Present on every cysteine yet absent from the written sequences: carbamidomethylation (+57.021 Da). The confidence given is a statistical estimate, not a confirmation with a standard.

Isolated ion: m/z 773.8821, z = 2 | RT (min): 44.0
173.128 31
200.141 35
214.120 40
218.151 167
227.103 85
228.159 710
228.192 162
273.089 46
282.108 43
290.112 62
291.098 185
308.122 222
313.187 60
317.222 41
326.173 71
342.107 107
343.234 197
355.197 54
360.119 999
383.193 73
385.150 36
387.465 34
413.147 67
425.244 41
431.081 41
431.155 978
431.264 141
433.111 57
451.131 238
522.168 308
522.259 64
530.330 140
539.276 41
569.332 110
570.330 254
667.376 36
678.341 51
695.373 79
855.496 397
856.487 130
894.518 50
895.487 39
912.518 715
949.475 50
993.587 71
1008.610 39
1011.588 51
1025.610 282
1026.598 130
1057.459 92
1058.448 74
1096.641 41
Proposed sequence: (fo)-FDCALGPEVVNVAK [85%]
Modifications: formylation on the N-terminus
Calculated mass: 1545.7497 Da
Bonds covered: 9 of 13
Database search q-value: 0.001
Measured neutral mass: 1545.750 Da
Identified fragments: 200.141 -> y(2)-H2O | 218.151 -> y(2) | 273.089 -> b(2)-H2O | 291.098 -> b(2) | 313.187 -> internal VVN | 317.222 -> y(3) | 326.173 -> internal PEV | 383.193 -> internal GPEV | 425.244 -> internal PEVV | 431.264 -> y(4) | 451.131 -> b(3) | 522.168 -> b(4) | 530.330 -> y(5) | 855.496 -> y(8) | 895.487 -> y(9)-NH3 | 912.518 -> y(9) | 1025.610 -> y(10) | 1096.641 -> y(11)

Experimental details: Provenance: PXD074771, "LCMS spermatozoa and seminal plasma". Derived from Equus caballus. The sample: material: spermatozoa (semen pellet). The protease here was trypsin. The measurements used Q Exactive HF as the mass spectrometer and HCD for fragmentation.